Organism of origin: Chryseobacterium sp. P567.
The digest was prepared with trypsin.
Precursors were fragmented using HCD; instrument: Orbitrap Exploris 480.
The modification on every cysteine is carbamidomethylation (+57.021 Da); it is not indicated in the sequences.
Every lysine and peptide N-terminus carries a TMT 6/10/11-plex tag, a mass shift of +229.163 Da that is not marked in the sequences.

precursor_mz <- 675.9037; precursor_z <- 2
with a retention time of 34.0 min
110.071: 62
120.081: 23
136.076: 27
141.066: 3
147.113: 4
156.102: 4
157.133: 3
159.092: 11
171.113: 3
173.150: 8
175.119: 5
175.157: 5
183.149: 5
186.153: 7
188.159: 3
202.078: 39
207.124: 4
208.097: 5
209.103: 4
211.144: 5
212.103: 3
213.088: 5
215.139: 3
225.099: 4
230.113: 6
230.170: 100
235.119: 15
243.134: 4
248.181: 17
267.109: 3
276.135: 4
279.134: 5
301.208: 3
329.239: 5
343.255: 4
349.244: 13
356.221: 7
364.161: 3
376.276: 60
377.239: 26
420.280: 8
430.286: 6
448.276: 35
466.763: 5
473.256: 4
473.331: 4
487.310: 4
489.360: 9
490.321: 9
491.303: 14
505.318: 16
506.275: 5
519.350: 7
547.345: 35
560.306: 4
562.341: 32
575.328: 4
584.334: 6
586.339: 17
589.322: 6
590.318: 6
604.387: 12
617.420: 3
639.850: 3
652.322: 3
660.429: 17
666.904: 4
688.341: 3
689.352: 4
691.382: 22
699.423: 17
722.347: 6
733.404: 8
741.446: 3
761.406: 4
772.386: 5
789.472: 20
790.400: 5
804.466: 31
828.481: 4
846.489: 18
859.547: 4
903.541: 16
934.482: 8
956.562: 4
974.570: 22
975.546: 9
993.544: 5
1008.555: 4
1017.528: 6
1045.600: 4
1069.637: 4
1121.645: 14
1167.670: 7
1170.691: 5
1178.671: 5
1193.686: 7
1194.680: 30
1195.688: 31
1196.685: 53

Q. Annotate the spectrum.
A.
mz,ion
376.276,y(1) +K
505.318,y(2) +E
562.341,y(3) +G
691.382,y(4) +E
804.466,y(5) +L
903.541,y(6) +V
974.570,y(7) +A
377.239,b(1) +F
448.276,b(2) +A
547.345,b(3) +V
660.429,b(4) +L
789.472,b(5) +E
846.489,b(6) +G
487.310,y(2)-H2O
956.562,y(7)-H2O
828.481,b(6)-H2O
349.244,a(1)
420.280,a(2)
519.350,a(3)
666.904,precursor-H2O++
120.081,imm. F
230.170,cleaved tag

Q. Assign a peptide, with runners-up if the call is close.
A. FAVLEGEK (firm, 99%)

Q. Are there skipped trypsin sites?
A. No, none.